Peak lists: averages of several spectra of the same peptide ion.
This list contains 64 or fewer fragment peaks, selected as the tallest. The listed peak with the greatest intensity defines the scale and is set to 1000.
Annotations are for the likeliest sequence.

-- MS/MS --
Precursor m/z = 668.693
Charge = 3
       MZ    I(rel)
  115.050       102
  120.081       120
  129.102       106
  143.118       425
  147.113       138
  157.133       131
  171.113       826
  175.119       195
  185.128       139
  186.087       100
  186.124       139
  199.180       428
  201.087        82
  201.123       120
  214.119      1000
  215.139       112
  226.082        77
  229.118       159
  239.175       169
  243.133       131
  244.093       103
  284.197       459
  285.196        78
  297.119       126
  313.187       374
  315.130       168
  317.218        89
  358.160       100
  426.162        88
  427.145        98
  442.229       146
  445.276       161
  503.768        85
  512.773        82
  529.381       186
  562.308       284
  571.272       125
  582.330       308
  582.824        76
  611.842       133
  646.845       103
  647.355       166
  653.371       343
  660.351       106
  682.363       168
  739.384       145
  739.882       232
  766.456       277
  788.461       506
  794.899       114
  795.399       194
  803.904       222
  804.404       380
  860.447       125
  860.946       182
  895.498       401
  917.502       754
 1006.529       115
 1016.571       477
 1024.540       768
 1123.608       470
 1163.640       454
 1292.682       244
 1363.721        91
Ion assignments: 120.081 = immonium F | 143.118 = a2 | 157.133 = AL-CO internal | 171.113 = b2 | 175.119 = y1 | 185.128 = AL internal | 201.087 = AE internal | 201.123 = VE-CO internal | 215.139 = IE-CO internal | 229.118 = VE internal | 243.133 = IE internal | 284.197 = b3 | 285.196 = b3 isotope | 358.160 = IEN[Deamidated] internal | 529.381 = y4 | 646.845 = y11 2+ | 682.363 = y12 2+ | 739.882 = y13 2+ | 788.461 = y7 | 795.399 = y14-H2O 2+ | 804.404 = y14 2+ | 860.946 = y15 2+ | 917.502 = y8 | 1016.571 = y9 | 1163.640 = y10 | 1292.682 = y11 | 1363.721 = y12
Candidate sequences: {"VALIEN[Deamidated]AEFVEGSDKLLR": "very strong"}
Formula: C89H146N22O30; Intensity explained: 47%; Cleavages seen: 12 of 17; Taxon: Escherichia coli; Order not fixed by the main ion series: V1-A2, G12-D14, K15-L17

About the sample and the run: Species of origin: Escherichia coli. Fragmentation mode: HCD.